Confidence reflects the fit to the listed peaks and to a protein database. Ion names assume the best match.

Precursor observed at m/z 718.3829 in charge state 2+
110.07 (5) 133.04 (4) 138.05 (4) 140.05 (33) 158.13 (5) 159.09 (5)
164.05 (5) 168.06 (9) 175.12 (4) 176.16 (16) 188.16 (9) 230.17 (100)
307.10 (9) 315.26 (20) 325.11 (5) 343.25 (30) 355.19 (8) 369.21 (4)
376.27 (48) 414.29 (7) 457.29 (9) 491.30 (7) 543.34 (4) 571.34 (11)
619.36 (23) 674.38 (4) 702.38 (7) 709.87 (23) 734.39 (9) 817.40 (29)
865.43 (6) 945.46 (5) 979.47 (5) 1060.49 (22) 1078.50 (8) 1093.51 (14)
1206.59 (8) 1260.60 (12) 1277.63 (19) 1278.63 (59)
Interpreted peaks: y1+ 376.27, y2+ 491.30, y3+ 619.36, y4+ 734.39, y5+ 865.43, y6+ 979.47, y7+ 1093.51, b1+ 343.25, b2+ 457.29, b3+ 571.34, b4+ 702.38, b5+ 817.40, b6+ 945.46, b7+ 1060.49, a1+ 315.26, a3+ 543.34, a4+ 674.38, parent-NH3++ 709.87, cleaved tag 230.17
Best match: [+229.1629]-LNNMDQDK[+229.1629] (very strong)
PTMs: a TMT 6/10/11-plex tag on the N-terminus and a TMT 6/10/11-plex tag on K8; Molecular formula: C54[13C]8H104N14[15N]2O20S; Calculated monoisotopic mass: 1434.7543 Da; Error: -2.1 ppm; Intensity explained: 61%; Source protein: DNA replication licensing factor MCM2 (NEMVEDRAFT_v1g191344, A7SMI2); Location: 654-661; Stretches of unproven order: none

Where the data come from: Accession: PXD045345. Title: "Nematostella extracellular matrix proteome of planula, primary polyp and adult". The sample was sourced from Nematostella vectensis. Sample conditions: material: decellularized mesoglea (extracellular matrix). Proteins were proteolysed with trypsin. Mass spectrometer used: Q Exactive.